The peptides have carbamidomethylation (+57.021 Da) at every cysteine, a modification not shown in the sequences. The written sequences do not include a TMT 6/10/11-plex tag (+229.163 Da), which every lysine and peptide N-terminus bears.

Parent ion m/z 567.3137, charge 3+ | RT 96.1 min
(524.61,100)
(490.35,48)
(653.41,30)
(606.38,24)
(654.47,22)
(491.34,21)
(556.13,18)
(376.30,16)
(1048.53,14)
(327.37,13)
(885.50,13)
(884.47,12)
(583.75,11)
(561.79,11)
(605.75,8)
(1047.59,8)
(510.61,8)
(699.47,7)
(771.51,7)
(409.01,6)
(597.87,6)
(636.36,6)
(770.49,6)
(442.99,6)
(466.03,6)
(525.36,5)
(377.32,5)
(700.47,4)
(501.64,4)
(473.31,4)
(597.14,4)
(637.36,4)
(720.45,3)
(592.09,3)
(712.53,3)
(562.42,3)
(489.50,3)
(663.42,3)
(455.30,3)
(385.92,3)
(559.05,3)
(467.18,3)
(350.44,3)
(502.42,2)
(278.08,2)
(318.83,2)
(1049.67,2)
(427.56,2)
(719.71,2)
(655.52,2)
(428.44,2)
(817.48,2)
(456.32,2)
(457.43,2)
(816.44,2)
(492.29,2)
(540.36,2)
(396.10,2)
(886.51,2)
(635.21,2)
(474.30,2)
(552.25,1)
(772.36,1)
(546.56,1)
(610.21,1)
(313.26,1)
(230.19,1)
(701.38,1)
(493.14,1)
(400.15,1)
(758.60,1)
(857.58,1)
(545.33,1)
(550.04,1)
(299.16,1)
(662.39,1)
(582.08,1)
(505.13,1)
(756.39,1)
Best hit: PQLMANYYNK (secure)
Elemental formula: C72[13C]8H124N16[15N]2O20S
Calculated mass: 1698.9169 Da
Mass error: +1.4 ppm
Cleavages seen: 7 of 9
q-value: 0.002
Order not shown by the fragments: P1-Q2, L3-M4
Labelled peaks: 524.61 -> b7(2+), 490.35 -> y2, 653.41 -> y3, 491.34 -> y2 M+1, 376.30 -> y1, 327.37 -> y3(2+) or b1, 884.47 -> b6, 605.75 -> b8(2+), 1047.59 -> b7, 699.47 -> b4, 636.36 -> y3-NH3, 770.49 -> b5, 442.99 -> b6(2+), 466.03 -> y5(2+), 377.32 -> y1 M+1, 700.47 -> b4 M+1, 473.31 -> y2-NH3, 455.30 -> b2, 385.92 -> b5(2+), 474.30 -> y2-NH3 M+1

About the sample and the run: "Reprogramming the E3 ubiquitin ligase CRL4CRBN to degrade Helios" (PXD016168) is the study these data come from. Source species: Homo sapiens. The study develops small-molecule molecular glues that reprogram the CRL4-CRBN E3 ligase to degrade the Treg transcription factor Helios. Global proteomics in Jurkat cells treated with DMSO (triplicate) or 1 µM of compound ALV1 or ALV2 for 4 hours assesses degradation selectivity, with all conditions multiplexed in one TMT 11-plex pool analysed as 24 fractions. The sample: run type: fraction series; strain: Jurkat; material: cells; health: T-cell acute lymphoblastic leukemia cell line; time: 4 hours; tmt channels: vehicle (DMSO) x3, ALV1 1 µM, ALV2 1 µM; fraction: 9. Proteins were digested with trypsin. Instrument used: Orbitrap Fusion Lumos. Fragmentation used: CID. The fragment scans are low resolution (about ±0.5 m/z).